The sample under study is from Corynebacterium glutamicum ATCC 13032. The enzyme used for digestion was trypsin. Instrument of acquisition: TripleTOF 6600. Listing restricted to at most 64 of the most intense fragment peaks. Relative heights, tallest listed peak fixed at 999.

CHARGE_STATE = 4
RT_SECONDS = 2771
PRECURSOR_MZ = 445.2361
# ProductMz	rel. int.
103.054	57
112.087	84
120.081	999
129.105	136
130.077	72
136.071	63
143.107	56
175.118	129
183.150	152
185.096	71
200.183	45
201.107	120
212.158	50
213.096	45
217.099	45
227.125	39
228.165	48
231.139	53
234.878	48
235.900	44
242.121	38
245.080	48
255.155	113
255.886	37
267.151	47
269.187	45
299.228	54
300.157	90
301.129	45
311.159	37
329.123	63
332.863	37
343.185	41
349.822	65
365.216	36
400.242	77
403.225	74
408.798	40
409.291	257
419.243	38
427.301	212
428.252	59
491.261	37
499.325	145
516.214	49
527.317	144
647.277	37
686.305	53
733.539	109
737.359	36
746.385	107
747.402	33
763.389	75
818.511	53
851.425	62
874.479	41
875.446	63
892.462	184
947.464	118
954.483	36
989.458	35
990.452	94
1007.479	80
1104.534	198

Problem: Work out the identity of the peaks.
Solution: 175.118 (y1 +R), 419.243 (y3 +FP), 892.462 (y7), 1007.479 (y8 +D), 1104.534 (y9 +P), 428.252 (b4), 527.317 (b5 +V), 746.385 (y6-NH3), 875.446 (y7-NH3), 990.452 (y8-NH3), 255.155 (b5-H2O++), 499.325 (a5), 686.305 (int(PDESTR)), 112.087 (imm R-NH3), 120.081 (imm F)

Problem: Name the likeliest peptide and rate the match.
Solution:
  KVAEVFPDESTRFPR (firm, 99%)

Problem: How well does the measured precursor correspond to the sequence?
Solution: That is an error of -0.3 ppm, since the calculated m/z is 445.2362.

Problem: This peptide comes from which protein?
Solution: ATP-dependent zinc metalloprotease FtsH (ftsH, Q6M2F0), residues 611 to 625.

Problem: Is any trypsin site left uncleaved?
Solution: The peptide has 2, after K1 and R12.